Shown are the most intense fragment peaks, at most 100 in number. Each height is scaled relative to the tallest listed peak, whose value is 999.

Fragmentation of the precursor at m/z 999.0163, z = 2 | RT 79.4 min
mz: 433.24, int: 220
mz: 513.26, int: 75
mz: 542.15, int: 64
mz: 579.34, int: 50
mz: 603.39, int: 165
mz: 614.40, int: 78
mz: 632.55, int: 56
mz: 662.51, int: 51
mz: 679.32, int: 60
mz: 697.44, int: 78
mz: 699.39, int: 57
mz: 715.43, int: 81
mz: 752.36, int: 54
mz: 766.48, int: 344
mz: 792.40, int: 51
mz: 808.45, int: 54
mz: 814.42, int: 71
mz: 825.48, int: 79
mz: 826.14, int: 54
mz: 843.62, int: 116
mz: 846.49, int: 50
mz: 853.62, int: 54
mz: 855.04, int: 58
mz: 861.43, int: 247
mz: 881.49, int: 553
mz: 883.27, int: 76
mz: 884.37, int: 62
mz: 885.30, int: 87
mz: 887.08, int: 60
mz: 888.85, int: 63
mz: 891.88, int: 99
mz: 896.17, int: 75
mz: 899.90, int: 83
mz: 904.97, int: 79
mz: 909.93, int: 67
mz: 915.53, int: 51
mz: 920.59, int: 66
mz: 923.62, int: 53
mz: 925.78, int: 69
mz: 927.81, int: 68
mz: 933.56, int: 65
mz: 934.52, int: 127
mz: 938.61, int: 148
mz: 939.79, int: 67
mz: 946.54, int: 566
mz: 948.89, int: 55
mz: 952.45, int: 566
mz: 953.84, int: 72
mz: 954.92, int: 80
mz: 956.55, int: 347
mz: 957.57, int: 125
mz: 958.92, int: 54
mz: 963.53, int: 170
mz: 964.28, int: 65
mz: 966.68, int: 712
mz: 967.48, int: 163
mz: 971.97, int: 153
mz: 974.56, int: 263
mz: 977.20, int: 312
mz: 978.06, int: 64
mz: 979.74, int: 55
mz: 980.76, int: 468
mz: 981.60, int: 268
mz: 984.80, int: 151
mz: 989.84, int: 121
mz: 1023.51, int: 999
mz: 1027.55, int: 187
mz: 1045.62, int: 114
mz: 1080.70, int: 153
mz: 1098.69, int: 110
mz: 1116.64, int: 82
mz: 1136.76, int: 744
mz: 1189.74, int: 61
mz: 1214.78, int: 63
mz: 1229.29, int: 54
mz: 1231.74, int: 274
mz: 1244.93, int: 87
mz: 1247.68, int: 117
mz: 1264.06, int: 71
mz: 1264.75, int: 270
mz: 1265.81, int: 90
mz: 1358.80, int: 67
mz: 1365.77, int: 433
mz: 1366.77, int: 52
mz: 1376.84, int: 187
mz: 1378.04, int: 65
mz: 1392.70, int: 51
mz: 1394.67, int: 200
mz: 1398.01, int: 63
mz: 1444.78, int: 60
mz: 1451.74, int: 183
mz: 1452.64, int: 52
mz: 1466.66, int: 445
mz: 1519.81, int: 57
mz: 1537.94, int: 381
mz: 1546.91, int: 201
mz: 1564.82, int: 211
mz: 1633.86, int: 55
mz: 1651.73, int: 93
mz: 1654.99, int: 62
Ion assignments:
y4+ 433.24
y6+ 603.39
y7+ 766.48
y8+ 881.49
y9+ 952.45
y10+ 1023.51
y11+ 1136.76
y12+ 1264.75
y13+ 1365.77
y14+ 1466.66
y15+ 1537.94
y16++ 826.14
y18++ 904.97
b9+ 861.43
b10+ 974.56
b11+ 1045.62
b12+ 1116.64
b13+ 1231.74
b14+ 1394.67
b15+ 1451.74
b16+ 1564.82
b17+ 1651.73
y9-H2O+ 934.52
y12-NH3+ 1247.68
y15-H2O+ 1519.81
b6-H2O+ 513.26
b7-H2O+ 614.40
b8-H2O+ 715.43
b10-H2O+ 956.55
b11-H2O+ 1027.55
b12-H2O+ 1098.69
b16-H2O+ 1546.91
y19-H2O++ or a10+ 946.54
y12+ isotope 1265.81
b15+ isotope 1452.64
Best match: STGTLATTQIAADYGISAQK
Est. probability: 0.99
Modified residues: none; Formula: C85H141N23O32; Mass error: +3.4 ppm; Matched intensity: 58%; Backbone bonds with an ion: 15 of 19; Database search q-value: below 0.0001; From protein: Phage anti-repressor protein (NWMN_0995, A0A0H3KC58); Organism: Staphylococcus aureus; Neutral mass: 1996.018 Da; Order taken from the database: S1-T2, G3-T4, A18-K20

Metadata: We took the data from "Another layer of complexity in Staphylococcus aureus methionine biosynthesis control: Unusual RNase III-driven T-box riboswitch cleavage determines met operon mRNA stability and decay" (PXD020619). This sample is of Staphylococcus aureus subsp. aureus str. Newman origin. For digestion, trypsin was used. The fragments were produced by CID. MS2 resolution: low (0.5 m/z tolerance).